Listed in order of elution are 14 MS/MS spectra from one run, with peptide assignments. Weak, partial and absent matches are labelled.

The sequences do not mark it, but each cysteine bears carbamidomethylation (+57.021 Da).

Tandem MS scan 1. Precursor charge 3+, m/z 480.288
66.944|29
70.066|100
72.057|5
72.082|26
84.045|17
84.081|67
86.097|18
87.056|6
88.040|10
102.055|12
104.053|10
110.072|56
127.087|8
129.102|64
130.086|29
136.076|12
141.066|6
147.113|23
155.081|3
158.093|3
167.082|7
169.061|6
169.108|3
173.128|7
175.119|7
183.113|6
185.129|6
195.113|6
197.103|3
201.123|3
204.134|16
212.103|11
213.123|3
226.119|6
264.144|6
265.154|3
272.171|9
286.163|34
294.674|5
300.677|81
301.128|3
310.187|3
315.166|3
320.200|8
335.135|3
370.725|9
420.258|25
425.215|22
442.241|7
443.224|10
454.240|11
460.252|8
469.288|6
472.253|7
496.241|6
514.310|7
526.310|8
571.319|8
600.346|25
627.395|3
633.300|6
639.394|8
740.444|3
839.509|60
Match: no peptide assigned

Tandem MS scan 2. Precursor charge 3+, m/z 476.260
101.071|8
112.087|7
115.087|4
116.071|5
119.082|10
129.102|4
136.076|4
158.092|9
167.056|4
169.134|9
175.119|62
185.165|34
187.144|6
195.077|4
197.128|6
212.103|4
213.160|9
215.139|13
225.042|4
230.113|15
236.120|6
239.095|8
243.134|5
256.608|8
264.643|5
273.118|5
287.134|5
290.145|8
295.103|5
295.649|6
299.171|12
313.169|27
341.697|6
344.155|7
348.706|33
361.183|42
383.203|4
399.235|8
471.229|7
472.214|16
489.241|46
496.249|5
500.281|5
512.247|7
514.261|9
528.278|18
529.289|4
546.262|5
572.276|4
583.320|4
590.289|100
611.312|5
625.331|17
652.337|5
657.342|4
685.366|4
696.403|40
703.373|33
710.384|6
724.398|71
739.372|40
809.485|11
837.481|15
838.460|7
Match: unknown

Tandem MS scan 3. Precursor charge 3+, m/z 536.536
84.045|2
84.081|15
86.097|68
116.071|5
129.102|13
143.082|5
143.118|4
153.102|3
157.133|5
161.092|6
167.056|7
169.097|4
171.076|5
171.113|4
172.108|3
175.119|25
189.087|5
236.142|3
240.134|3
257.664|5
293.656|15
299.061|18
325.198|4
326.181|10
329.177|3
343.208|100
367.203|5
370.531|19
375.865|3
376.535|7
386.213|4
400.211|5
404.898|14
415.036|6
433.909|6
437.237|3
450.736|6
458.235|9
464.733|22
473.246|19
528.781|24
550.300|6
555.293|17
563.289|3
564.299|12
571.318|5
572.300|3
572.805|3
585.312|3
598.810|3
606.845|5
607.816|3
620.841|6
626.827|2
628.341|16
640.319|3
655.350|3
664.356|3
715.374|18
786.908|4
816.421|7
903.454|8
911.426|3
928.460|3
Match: unidentified

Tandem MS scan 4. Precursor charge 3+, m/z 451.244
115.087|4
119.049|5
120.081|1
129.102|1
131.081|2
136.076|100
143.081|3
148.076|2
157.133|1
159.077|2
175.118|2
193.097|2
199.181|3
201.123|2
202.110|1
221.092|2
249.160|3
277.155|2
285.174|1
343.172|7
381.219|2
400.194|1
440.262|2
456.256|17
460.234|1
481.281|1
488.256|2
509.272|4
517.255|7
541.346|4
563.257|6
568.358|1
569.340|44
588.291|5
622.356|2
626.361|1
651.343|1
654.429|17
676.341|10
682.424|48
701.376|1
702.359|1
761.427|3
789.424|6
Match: AAPPGTGVIAGGPMR (90%)
Calculated mass: 1350.7078 Da
Fragment ions:
115.087,a2
143.081,b2
175.118,y1
202.110,y3 2+
460.234,y4
517.255,y5
588.291,y6
651.343,b8
701.376,y7

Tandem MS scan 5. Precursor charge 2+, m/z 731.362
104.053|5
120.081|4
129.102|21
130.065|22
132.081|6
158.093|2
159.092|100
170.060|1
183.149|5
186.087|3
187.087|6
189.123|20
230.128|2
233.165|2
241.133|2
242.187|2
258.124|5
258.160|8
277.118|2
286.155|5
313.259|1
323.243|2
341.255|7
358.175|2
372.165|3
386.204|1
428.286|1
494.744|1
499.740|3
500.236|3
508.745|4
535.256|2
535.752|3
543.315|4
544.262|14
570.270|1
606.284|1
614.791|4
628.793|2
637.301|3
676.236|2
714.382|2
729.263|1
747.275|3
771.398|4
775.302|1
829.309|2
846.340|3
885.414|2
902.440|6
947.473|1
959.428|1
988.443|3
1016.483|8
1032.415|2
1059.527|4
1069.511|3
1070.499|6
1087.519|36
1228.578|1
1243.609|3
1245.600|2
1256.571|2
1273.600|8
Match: SDGSLIPSSSVGNNK (25%); or none of these (75%)
Fragment ions:
129.102,y1-H2O
358.175,y3-NH3
1059.527,a12
1069.511,b12-H2O
1087.519,b12

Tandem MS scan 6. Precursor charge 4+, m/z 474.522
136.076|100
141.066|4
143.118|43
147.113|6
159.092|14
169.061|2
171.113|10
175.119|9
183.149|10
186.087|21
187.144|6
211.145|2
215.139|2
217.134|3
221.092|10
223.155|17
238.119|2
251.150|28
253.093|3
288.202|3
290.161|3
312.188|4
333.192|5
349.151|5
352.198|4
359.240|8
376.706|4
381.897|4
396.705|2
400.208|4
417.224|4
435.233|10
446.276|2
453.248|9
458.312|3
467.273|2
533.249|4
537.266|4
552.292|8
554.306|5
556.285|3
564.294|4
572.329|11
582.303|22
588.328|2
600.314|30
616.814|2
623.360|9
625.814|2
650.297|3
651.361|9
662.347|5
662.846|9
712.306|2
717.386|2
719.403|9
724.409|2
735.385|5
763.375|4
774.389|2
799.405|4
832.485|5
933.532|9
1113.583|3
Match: GGTRFVVLGHGEGGLVALR (90%)
Calculated mass: 1894.0537 Da
Fragment ions:
175.119,y1
288.202,y2
359.240,y3
458.312,y4
600.314,b6-H2O
625.814,b13-NH3 2+
662.846,b14 2+

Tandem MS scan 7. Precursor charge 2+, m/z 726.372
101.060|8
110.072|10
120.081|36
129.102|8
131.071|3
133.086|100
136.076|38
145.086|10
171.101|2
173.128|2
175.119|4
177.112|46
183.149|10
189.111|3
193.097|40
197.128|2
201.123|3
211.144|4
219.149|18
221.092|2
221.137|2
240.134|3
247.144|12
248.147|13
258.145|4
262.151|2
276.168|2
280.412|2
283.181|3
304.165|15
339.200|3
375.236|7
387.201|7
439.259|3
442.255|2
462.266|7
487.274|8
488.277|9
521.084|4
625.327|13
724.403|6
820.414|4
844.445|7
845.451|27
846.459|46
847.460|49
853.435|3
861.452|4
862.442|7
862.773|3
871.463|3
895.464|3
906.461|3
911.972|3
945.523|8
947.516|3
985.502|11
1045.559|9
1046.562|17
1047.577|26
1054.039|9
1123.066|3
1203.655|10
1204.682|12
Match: no reliable match

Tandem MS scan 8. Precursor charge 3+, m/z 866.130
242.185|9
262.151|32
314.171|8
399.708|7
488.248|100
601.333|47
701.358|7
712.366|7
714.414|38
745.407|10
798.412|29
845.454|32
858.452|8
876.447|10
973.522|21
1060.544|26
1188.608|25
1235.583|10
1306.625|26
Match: KLPDKAIDVIDEAGASQMLLPESR (90%)
Calculated mass: 2595.3578 Da
Fragment ions:
242.185,b2
262.151,y2
488.248,y4
601.333,y5
714.414,y6
845.454,y7
858.452,y16 2+
876.447,b17 2+
973.522,y8
1060.544,y9
1188.608,y11

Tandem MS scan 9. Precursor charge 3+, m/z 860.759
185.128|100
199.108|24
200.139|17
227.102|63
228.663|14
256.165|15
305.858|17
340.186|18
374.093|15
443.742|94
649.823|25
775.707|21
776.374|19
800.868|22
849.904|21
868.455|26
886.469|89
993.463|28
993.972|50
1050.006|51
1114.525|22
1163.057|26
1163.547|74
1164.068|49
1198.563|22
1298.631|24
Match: AIAPELSEAVWDAEPDPLTDRER (90%)
Calculated mass: 2579.2504 Da
Fragment ions:
185.128,b2
199.108,internal PE-CO
227.102,internal PE
256.165,b3
340.186,internal PEL
443.742,y7 2+
649.823,y11 2+
775.707,y20 3+
849.904,y14 2+
868.455,y7-H2O
886.469,y7
993.463,y17 2+
993.972,y17 2+ isotope
1050.006,y18 2+
1114.525,y19 2+
1163.057,y20 2+
1198.563,y21 2+
1298.631,y11

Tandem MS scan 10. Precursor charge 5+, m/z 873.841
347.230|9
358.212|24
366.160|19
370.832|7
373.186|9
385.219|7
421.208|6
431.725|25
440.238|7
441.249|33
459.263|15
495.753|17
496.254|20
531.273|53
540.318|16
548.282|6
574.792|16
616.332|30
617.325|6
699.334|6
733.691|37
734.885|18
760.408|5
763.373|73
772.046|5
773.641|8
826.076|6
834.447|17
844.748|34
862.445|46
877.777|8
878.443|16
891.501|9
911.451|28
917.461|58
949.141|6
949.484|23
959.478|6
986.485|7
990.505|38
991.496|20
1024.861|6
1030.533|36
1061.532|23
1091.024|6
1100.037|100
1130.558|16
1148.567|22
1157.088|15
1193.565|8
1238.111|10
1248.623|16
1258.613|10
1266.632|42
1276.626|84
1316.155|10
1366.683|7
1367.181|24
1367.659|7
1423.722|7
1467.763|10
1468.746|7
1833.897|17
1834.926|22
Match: RLDYSQVQASQPFLTVGYIPMHPGPDGIRPAPMEPGDVTK (90%)
Calculated mass: 4364.1722 Da
Fragment ions:
347.230,y3
358.212,internal PFL
366.160,internal PMH
373.186,y7 2+
385.219,b3
421.208,internal TVGY
431.725,b7 2+
459.263,internal PFLT
495.753,b8 2+
496.254,b8 2+ isotope
531.273,b9 2+
548.282,b4
574.792,b10 2+
616.332,y6
733.691,y21 3+
763.373,b6
834.447,a7
844.748,b22 3+
862.445,b7
877.777,y25 3+
911.451,y26 3+
917.461,b16 2+
949.141,y27 3+
990.505,b8
1030.533,y29 3+
1061.532,b9
1091.024,y21-H2O 2+
1100.037,y21 2+
1130.558,b10-H2O
1148.567,b10
1238.111,y23 2+
1248.623,a11
1258.613,b11-H2O
1266.632,b22 2+
1276.626,b11
1316.155,y25 2+
1366.683,y26 2+
1467.763,y14
1833.897,y18

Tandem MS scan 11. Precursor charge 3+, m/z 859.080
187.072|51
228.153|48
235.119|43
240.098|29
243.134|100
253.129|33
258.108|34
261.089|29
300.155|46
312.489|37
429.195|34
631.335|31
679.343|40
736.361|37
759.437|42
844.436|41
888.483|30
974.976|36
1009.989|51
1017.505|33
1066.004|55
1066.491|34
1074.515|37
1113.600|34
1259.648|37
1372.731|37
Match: ADLEQAEMEWLELEEKKENLAG (99%)
Calculated mass: 2574.2159 Da
Fragment ions:
187.072,b2
240.098,internal EQ-H2O
243.134,internal LE
258.108,internal EQ
261.089,internal EM
300.155,b3
429.195,b4
631.335,y6
759.437,y7
844.436,y14 2+
888.483,y8
1009.989,y17 2+
1017.505,y9
1259.648,y11
1372.731,y12

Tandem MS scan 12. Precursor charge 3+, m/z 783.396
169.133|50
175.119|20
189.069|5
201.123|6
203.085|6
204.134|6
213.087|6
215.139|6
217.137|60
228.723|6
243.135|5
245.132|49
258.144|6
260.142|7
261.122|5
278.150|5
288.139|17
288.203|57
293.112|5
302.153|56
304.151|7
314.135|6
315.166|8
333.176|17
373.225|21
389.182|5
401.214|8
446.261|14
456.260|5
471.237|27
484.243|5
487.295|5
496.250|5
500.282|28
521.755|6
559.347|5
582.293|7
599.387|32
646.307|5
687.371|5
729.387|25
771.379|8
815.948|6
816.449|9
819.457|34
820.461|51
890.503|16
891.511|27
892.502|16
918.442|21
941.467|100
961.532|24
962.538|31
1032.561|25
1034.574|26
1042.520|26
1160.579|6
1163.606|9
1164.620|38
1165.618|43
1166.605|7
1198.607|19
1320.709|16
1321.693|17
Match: ISEALTFMSAVGVTPDTQPDLR (90%)
Calculated mass: 2347.1730 Da
Fragment ions:
175.119,y1
201.123,b2
258.144,internal SAV
288.203,y2
314.135,internal TPD
315.166,internal SAVG
389.182,internal MSAV
471.237,y8 2+
500.282,y4
729.387,y6
941.467,y8
1042.520,y9
1198.607,y11
Probably mixed in: LMGVMAAAPYLLEGK [z=2] - y2 204.134, b2 245.132, b3 302.153, y3 333.176, y4 446.261, y5 559.347, y7 819.457, y8 890.503, y9 961.532, y11 1163.606

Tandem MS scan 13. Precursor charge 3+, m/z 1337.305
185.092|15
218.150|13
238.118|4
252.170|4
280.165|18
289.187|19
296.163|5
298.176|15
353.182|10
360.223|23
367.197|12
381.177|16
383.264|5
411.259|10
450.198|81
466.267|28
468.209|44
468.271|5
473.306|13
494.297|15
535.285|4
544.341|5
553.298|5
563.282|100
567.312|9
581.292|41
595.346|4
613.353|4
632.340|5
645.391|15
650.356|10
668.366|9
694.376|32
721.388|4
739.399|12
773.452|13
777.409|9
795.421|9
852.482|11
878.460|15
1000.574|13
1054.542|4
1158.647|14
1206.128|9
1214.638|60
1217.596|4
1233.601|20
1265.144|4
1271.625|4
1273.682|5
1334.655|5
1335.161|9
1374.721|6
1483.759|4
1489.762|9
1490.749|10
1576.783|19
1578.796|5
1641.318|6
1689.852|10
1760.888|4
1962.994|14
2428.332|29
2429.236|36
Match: no peptide assigned

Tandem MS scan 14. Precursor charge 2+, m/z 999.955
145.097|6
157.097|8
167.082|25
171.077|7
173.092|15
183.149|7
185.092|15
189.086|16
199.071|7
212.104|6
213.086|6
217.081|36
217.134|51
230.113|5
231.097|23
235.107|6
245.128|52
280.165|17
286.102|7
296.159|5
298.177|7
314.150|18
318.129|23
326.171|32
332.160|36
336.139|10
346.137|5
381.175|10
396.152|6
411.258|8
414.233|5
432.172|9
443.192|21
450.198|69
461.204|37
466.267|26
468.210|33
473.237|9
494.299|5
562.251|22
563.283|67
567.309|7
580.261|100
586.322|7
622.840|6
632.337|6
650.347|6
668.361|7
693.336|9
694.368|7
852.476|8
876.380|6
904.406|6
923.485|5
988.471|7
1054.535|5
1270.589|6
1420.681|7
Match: no reliable match

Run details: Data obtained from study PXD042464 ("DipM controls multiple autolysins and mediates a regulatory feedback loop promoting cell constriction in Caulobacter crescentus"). Sampled organism(s): Caulobacter vibrioides. Conditions of this sample: strain: NA1000 derivative; material: cells; extract: anti-FLAG co-immunoprecipitation after formaldehyde crosslinking. Proteolysis: trypsin. MS/MS on Q Exactive Plus, fragmentation by HCD.